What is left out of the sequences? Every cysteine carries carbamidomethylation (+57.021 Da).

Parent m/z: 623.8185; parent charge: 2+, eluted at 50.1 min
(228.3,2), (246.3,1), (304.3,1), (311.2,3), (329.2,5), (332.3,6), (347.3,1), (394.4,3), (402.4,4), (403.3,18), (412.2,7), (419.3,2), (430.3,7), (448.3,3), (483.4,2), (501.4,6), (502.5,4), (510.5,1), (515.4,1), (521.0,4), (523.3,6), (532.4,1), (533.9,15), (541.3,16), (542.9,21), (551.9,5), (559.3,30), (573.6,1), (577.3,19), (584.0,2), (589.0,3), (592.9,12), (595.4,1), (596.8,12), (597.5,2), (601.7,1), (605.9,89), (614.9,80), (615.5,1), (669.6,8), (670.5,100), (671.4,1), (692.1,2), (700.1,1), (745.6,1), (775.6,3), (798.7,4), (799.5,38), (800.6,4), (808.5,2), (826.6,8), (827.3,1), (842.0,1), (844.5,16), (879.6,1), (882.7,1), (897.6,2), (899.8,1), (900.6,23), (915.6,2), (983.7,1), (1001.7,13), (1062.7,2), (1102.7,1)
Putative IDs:
1. SGTTTEPAVAFR[+10.0083] 0.99
Chemical formula: C47[13C]6H85N11[15N]4O19; Matched intensity: 64%; Cleavages seen: 7 of 11; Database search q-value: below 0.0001; From protein: Glucose-6-phosphate isomerase (pgi, A6QFH3); Taxon: Staphylococcus aureus; Precursor neutral mass: 1245.622 Da; Stretches of unproven order: S1-G2, P7-V9, F11-R12
Peaks accounted for:
y2 332.3
y3 403.3
y6 670.5
y7 799.5
y8 900.6
y9 1001.7
y9^2 501.4
y10^2 551.9
b5 448.3
b6 577.3
b9 844.5
b10 915.6
y10-H2O^2 542.9
b4-H2O 329.2
b5-H2O 430.3
b6-H2O 559.3
b9-H2O 826.6
b10-H2O 897.6
parent-H2O^2 614.9
y6+i 671.4
y7+i 800.6

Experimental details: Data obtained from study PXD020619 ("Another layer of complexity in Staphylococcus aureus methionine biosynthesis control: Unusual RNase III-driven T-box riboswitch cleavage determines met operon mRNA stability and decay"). The origin of the sample is Staphylococcus aureus subsp. aureus str. Newman. Digest: trypsin. Peptide fragmentation: CID. Fragment masses are of low resolution, good to about 0.5 m/z.